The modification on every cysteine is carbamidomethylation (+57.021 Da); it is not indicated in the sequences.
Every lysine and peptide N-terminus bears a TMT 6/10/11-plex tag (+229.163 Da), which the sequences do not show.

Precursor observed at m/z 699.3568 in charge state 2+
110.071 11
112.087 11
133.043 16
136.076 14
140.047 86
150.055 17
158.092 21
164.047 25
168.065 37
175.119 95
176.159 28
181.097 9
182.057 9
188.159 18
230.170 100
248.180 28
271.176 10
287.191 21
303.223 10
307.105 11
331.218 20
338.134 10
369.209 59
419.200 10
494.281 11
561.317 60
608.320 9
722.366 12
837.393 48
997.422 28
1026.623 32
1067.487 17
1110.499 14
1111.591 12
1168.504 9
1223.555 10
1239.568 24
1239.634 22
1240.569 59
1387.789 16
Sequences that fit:
1. TYNNDCLLR, probability 99%
Formula: C56[13C]4H97N16[15N]O19S; Calculated monoisotopic mass: 1396.6972 Da; Error: +1.3 ppm; Backbone bonds with an ion: 8 of 8; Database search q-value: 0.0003; Protein: Kazal-like domain-containing protein (NEMVEDRAFT_v1g107573, A7S7E5); Protein positions: 56-64; Protein's organism: Nematostella vectensis; Stretches of unproven order: none
Ion assignments: y1 (175.119), y4 (561.317), y8 (1067.487), b1 (331.218), b2 (494.281), b3 (608.320), b4 (722.366), b5 (837.393), b6 (997.422), b7 (1110.499), y1-NH3 (158.092), y2-NH3 (271.176), a1 (303.223), imm. R-NH3 (112.087), imm. C(cam) (133.043), imm. Y (136.076), whole tag (230.170)

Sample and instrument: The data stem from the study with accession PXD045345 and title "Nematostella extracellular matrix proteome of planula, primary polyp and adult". The sample derives from Nematostella vectensis. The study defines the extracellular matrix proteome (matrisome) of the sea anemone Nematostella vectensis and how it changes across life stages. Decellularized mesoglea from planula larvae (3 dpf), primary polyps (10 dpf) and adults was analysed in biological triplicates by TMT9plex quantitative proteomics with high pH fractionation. The sample: material: decellularized mesoglea (extracellular matrix). Protein cleavage by trypsin. Data were collected on Q Exactive.